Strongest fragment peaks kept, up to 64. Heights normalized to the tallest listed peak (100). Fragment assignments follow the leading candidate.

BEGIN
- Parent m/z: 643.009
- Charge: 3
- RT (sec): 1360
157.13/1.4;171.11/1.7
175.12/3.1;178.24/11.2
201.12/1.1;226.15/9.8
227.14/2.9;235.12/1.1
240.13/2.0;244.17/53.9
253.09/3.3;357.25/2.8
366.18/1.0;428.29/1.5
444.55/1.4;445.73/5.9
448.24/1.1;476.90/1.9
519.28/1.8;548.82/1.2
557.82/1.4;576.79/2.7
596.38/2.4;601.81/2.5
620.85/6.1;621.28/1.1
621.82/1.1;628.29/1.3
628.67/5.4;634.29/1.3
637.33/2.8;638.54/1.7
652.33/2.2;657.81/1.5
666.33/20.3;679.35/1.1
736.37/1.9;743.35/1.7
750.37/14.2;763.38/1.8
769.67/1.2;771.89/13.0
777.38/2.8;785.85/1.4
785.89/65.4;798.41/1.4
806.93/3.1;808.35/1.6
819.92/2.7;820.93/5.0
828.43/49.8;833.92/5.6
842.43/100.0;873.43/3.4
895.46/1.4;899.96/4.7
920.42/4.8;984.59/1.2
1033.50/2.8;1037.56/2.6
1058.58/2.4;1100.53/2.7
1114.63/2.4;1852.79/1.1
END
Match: not identified
Observed mass: 1926.005 Da

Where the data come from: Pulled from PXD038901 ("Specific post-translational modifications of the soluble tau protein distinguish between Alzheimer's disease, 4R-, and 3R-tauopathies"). The sample originates from Homo sapiens. Conditions of this sample: material: post mortem brain cortex. Protease for the digest: trypsin. How were the spectra acquired? On Orbitrap Fusion Lumos, using HCD.